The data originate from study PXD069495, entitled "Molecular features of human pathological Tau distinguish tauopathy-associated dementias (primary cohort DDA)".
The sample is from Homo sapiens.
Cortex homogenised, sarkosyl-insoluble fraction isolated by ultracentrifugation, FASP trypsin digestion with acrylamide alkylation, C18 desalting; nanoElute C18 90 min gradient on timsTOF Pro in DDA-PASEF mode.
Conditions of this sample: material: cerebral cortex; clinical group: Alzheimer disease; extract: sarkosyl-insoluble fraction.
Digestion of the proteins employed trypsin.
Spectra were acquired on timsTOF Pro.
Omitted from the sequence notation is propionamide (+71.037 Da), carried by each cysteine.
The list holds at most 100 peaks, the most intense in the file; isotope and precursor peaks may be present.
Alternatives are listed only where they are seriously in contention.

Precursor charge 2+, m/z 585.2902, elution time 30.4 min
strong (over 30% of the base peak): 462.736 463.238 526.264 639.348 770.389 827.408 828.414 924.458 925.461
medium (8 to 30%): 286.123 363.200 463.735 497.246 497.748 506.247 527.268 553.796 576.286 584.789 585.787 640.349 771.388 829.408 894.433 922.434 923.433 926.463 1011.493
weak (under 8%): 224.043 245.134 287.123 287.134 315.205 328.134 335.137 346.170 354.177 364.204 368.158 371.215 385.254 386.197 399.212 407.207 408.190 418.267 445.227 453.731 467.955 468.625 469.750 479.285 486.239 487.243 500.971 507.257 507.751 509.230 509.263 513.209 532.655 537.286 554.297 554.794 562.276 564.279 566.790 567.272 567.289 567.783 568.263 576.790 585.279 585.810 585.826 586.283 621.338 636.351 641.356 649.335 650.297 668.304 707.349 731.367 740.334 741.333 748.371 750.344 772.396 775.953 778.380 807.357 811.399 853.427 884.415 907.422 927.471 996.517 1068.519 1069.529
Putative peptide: TGSPGMIYSTR, probability 99%
Modifications: none
Formula: C49H80N14O17S
Theoretical neutral mass: 1168.5547 Da
Error: +9.6 ppm
Matched intensity: 71%
Cleavages seen: 8 of 10
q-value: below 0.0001
Source protein: Voltage-gated potassium channel subunit beta-2 (KCNAB2, Q13303)
Residues: 18-28
Specificity: one end was not made by the enzyme
Order not fixed by the main ion series: S9-R11
Matched peaks:
363.20: y3
526.26: y4
639.35: y5
770.39: y6
827.41: y7
924.46: y8
462.74: y8²⁺
1011.49: y9
506.25: y9²⁺
1068.52: y10
346.17: y3-NH3
509.23: y4-NH3
621.34: y5-H2O
907.42: y8-NH3
453.73: y8-H2O²⁺
497.25: y9-H2O²⁺
513.21: b6-H2O
576.29: prec-H2O²⁺
245.13: internal-MI
286.12: internal-PGM
364.20: y3+i
463.24: y8²⁺+i
527.27: y4+i
576.79: prec-H2O²⁺+i
640.35: y5+i
641.36: y5+2i
771.39: y6+i
772.40: y6+2i
828.41: y7+i
925.46: y8+i
926.46: y8+2i
927.47: y8+3i
1069.53: y10+i